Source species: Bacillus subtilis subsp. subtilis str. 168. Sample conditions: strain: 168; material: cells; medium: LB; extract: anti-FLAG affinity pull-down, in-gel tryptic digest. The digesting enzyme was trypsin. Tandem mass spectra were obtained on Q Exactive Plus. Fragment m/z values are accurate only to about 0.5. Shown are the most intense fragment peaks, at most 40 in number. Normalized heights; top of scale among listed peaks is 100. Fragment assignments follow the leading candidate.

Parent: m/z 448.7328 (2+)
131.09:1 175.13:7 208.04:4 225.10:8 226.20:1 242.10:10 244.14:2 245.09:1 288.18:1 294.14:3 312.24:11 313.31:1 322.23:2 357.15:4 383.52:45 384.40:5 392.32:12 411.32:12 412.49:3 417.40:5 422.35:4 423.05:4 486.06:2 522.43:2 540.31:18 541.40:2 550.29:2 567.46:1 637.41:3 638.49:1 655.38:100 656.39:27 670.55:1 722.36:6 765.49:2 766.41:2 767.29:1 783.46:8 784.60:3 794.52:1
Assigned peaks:
  175.13 y1 +R
  312.24 y2 +H
  411.32 y3 +V
  540.31 y4 +E
  655.38 y5 +D
  783.46 y6 +Q
  392.32 y6^2
  242.10 b2 +IQ
  357.15 b3 +D
  722.36 b6 +EVH
  294.14 y2-18
  637.41 y5-18
  383.52 y6-18^2
  225.10 b2-17
  412.49 y3+i
  541.40 y4+i
  638.49 y5-18+i
  656.39 y5+i
  784.60 y6+i
Candidate sequences:
- IQDEVHR (confidence 0.99)
Modifications: none
Formula: C37H61N13O13
Error: -0.1 ppm
Bonds covered: 6 of 6
From protein: UvrABC system protein C (uvrC, P14951)